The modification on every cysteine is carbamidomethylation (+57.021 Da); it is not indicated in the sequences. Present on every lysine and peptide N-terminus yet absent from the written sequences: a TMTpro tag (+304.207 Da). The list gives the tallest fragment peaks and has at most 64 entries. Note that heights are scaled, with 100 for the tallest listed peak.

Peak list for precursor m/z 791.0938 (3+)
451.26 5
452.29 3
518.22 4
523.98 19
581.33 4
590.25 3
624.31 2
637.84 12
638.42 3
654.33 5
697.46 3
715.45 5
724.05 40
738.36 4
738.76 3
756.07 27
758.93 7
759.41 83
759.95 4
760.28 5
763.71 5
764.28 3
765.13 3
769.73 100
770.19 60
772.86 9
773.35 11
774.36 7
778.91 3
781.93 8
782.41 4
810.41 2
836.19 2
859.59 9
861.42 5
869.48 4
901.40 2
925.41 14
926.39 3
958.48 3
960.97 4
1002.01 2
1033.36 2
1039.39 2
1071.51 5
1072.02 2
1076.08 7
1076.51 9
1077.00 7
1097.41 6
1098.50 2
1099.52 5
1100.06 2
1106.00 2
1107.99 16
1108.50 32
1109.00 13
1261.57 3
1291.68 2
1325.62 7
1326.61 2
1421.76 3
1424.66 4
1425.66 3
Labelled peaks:
451.26,y1 +K
523.98,y3^2 +YK
637.84,y5^2 +ID
724.05,y7^2 +GD
859.59,y10^2 +VGD
654.33,b3 +M(ox)SD
810.41,b5 +VG
925.41,b6 +D
1097.41,b8 +GD
1325.62,b10 +ID
772.86,y8-H2O^2 or y8-NH3^2
926.39,b6 13C
1098.50,b8 13C
1326.61,b10 13C
Plausible peptides:
* M(ox)SDVGDGDIDYKK (0.99)
Modifications: oxidation on M1; Calculated mass: 2370.2559 Da; Error: +1.6 ppm; Share of listed intensity explained: 21%; Observed mass: 2370.260 Da

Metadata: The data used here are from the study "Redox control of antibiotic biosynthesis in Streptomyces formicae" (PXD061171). Sample origin: Streptomyces formicae. Sample conditions: material: whole-cell biomass; medium: SFM agar; time: 5 days growth. Enzymatic digestion was performed using trypsin. Acquisition: CID on Orbitrap Eclipse. Low-resolution MS/MS; allow 0.5 m/z on fragment masses.